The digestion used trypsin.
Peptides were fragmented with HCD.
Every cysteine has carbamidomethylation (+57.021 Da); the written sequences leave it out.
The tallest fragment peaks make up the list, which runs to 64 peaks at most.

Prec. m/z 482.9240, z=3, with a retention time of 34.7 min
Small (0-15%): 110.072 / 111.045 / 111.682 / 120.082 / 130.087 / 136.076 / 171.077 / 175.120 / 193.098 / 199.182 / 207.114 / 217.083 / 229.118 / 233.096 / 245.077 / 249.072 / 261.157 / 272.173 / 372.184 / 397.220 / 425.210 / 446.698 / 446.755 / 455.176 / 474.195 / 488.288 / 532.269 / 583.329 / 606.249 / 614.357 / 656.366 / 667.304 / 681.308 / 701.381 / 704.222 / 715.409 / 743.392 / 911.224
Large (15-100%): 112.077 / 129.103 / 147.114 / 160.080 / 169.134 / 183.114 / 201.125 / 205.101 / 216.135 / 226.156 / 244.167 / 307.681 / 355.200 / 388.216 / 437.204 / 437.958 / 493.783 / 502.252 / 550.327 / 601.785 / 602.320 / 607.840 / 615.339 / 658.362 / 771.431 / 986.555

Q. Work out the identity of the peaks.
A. y1-H2O 129.103, y1-NH3 130.087, y1 147.114, a2 205.101, y2-H2O 226.156, b2 233.096, y2 244.167, y3-H2O 355.200, y9²⁺ 493.783, y4 502.252, y10²⁺ 550.327, y11²⁺ 607.840, y5 615.339, y12²⁺ 658.362, y7 771.431, y9 986.555

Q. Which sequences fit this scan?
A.
  MTDLSKGVIEEPK (confidence 99%)

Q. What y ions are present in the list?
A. y1, y2, y4, y5, y7, y9, y10, y11 and y12.

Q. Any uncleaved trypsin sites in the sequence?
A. 1 skipped, after K6.